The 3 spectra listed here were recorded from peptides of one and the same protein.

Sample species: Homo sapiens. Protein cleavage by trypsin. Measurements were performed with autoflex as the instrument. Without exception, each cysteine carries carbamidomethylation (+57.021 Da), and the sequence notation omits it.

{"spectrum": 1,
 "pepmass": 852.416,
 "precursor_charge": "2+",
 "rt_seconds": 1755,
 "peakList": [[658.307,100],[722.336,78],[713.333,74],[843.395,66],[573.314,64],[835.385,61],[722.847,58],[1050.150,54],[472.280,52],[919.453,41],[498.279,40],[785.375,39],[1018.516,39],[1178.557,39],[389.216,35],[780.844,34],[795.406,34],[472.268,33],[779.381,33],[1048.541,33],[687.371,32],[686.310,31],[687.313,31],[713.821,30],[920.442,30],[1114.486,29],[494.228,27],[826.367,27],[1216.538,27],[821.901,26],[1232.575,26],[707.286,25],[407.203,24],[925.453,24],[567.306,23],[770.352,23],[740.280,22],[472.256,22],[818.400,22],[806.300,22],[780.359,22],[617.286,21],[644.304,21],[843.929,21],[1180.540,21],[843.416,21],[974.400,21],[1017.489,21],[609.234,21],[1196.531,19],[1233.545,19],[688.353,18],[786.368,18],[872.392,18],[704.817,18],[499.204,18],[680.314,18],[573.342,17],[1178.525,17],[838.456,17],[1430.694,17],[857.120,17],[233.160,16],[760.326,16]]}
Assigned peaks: 472.280 y4; 573.314 y5 +T; 687.371 y6 +N; 818.400 y7 +M; 919.453 y8 +T; 1018.516 y9 +V; 1178.557 y10 +C; 658.307 y11²⁺ +H; 722.336 y12²⁺ +Q; 389.216 b3 +FLQ; 686.310 b5 +HC; 785.375 b6 +V; 1232.575 b10; 713.333 y12-H2O²⁺; 713.821 y12-NH3²⁺; 1114.486 b9-NH3; 770.352 b13-H2O²⁺; 843.416 parent-H2O²⁺
Hits:
- FLQHCVTMNTPVEK (0.99)

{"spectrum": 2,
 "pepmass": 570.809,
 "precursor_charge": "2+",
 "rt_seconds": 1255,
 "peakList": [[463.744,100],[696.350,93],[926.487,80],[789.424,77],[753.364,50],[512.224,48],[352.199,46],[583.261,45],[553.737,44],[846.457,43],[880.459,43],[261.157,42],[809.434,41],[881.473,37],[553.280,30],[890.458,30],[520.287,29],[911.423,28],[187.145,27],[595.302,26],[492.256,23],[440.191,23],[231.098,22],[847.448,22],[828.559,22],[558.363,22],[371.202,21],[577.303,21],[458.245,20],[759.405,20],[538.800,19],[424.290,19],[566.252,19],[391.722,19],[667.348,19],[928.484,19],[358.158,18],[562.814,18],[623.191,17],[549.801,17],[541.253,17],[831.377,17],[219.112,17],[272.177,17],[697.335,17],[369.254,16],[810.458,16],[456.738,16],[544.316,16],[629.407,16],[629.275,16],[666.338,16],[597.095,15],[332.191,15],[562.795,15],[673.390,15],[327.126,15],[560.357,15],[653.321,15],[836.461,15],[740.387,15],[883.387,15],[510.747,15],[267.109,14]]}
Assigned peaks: 261.157 y2 +NK; 332.191 y3 +A; 558.363 y5 +LL; 629.407 y6 +A; 789.424 y7 +C; 926.487 y8 +H; 463.744 y8²⁺; 520.287 y9²⁺ +L; 352.199 b3 +TLH; 512.224 b4 +C; 583.261 b5 +A; 696.350 b6 +L; 809.434 b7 +L; 880.459 b8 +A; 187.145 a2; 458.245 int CALL
Hits:
- TLHCALLANK (0.99)

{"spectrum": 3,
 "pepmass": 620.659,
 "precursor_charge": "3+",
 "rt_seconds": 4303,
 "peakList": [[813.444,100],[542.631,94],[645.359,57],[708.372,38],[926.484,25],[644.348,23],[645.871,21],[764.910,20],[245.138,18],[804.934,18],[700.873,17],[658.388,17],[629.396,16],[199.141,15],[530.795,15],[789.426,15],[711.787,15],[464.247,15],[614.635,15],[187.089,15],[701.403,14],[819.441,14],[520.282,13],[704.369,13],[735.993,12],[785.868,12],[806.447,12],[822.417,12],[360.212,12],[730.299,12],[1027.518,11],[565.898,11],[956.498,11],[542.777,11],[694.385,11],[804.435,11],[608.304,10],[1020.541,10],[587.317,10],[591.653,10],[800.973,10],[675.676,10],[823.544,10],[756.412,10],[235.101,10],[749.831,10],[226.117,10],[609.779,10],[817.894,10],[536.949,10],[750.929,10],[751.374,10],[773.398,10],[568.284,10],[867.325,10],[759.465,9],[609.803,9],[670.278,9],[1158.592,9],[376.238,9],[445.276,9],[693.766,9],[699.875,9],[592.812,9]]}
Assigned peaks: 445.276 y4; 629.396 y6 +AL; 789.426 y7 +C; 926.484 y8 +H; 520.282 y9²⁺ +L; 644.348 y11²⁺ +FT; 813.444 y14²⁺ +PLQ; 542.631 y14³⁺; 591.653 y15³⁺ +F; 764.910 b13²⁺; 756.412 y13-NH3²⁺; 804.435 y14-H2O²⁺; 804.934 y14-NH3²⁺; 587.317 int PLQFT
Hits:
- SFPLQFTLHCALLANK (0.99)

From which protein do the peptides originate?
Leucine-rich PPR motif-containing protein, mitochondrial (LRPPRC, P42704).

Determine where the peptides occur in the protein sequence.
FLQHCVTMNTPVEK (376-389), SFPLQFTLHCALLANK (404-419), TLHCALLANK (410-419).

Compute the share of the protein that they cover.
Coverage 2% (30/1394 residues).